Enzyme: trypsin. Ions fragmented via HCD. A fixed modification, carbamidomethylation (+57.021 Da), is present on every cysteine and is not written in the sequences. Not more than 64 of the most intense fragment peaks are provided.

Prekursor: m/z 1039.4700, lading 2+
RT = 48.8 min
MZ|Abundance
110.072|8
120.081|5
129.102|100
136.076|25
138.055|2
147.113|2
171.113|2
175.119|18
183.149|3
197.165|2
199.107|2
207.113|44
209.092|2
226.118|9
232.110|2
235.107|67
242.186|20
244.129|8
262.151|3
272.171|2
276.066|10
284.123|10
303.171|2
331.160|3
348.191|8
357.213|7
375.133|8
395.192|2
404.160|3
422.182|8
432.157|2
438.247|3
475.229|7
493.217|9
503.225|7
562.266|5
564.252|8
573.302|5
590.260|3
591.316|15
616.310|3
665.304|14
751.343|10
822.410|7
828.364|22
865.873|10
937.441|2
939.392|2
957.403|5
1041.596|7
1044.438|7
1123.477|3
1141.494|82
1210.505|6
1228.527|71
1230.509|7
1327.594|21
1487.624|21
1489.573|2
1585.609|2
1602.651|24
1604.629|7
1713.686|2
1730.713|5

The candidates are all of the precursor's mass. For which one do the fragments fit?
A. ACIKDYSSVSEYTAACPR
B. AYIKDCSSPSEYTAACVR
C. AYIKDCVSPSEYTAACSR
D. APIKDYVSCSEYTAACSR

Which one? C, AYIKDCVSPSEYTAACSR. Matched b and y fragment ions: 4 for A, 10 for B, 20 for C and 9 for D.

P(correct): 99%
What each peak is: 136.076 (Imm-Y), 175.119 (y1), 207.113 (a2), 235.107 (b2), 242.186 (IK internal), 244.129 (KD internal), 262.151 (y2), 276.066 (DC internal), 348.191 (b3), 357.213 (IKD internal), 375.133 (DCV internal), 404.160 (KDC internal), 422.182 (y3), 493.217 (y4), 503.225 (KDCV internal), 564.252 (y5), 573.302 (b5-H2O), 591.316 (b5), 665.304 (y6), 751.343 (b6), 828.364 (y7), 865.873 (y15++), 937.441 (b8), 939.392 (y8-H2O), 957.403 (y8), 1044.438 (y9), 1123.477 (y10-H2O), 1141.494 (y10), 1210.505 (y11-H2O), 1228.527 (y11), 1327.594 (y12), 1487.624 (y13), 1585.609 (y14-NH3), 1602.651 (y14)